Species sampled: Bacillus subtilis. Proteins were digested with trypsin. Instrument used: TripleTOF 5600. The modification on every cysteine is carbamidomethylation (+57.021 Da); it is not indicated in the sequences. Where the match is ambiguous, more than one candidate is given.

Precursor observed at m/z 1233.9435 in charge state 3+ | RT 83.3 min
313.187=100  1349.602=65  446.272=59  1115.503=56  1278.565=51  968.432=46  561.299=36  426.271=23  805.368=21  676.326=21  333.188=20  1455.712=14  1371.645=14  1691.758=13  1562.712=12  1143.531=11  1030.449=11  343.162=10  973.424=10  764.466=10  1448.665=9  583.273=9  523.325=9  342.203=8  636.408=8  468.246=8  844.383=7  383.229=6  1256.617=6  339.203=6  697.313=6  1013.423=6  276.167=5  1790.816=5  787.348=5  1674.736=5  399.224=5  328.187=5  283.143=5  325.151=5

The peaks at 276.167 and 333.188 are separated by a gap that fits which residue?
Measured gap 57.021 versus residue mass 57.021: a match to glycine (G).

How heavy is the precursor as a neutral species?
That works out to 3698.809 Da: (m/z − 1.00728) × 3.

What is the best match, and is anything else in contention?
AIQLPIGAEDNFEGIIDLVENVAYFYEDDLGTR, 99%

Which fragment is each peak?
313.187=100 [b3]  1349.602=65 [y11]  446.272=59 [y4]  1115.503=56 [y9]  1278.565=51 [y10]  968.432=46 [y8]  561.299=36 [y5]  426.271=23 [b4]  805.368=21 [y7]  676.326=21 [y6]  333.188=20 [y3]  1455.712=14 [b14]  1371.645=14 [unassigned]  1691.758=13 [y14]  1562.712=12 [y13]  1143.531=11 [unassigned]  1030.449=11 [unassigned]  343.162=10 [int VEN]  973.424=10 [unassigned]  764.466=10 [b8]  1448.665=9 [y12]  583.273=9 [int PIGAED]  523.325=9 [b5]  342.203=8 [int IID]  636.408=8 [b6]  468.246=8 [int PIGAE]  844.383=7 [unassigned]  383.229=6 [unassigned]  1256.617=6 [unassigned]  339.203=6 [int QLP]  697.313=6 [unassigned]  1013.423=6 [unassigned]  276.167=5 [y2]  1790.816=5 [y15]  787.348=5 [unassigned]  1674.736=5 [y14-17]  399.224=5 [int GIID]  328.187=5 [int DLV]  283.143=5 [unassigned]  325.151=5 [int VEN-18]